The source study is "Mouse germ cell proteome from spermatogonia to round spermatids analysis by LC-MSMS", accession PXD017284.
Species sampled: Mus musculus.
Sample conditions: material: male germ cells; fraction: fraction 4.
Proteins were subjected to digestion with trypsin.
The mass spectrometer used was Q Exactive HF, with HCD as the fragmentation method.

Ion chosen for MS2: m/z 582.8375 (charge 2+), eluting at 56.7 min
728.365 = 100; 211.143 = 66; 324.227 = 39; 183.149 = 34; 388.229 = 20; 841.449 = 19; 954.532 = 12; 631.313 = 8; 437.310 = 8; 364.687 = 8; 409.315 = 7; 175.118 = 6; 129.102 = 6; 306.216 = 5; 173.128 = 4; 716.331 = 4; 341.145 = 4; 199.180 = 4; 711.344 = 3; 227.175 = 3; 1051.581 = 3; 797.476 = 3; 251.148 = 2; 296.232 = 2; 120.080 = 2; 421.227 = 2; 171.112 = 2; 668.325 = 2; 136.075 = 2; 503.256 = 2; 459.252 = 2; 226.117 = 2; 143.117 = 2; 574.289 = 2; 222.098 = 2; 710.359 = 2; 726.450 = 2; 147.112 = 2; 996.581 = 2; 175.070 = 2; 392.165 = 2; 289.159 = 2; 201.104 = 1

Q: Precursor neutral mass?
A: 1163.660 Da, calculated as (m/z − 1.00728) × 2.

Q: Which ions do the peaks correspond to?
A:
y1 175.118
y3 289.159
y4 388.229
y5 503.256
y6 574.289
y7 631.313
y8 728.365
y8²⁺ 364.687
y9 841.449
y9²⁺ 421.227
y10 954.532
y11 1051.581
b2 211.143
b3 324.227
b4 437.310
y8-H2O 710.359
y8-NH3 711.344
b3-H2O 306.216
a2 183.149
a3 296.232
a4 409.315
internal IL-CO 199.180
internal PGA 226.117
internal IL 227.175
internal PGAD 341.145

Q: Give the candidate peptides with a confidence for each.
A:
1) LPILPGADVGGR 99%

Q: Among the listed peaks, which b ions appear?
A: b2, b3 and b4.

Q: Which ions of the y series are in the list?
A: y1, y3, y4, y5, y6, y7, y8, y9, y10 and y11.

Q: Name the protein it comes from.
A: MAGE family member B6B1 (Mageb6b2, A2AHM1), residues 184 to 195 (shared; other genes: 1).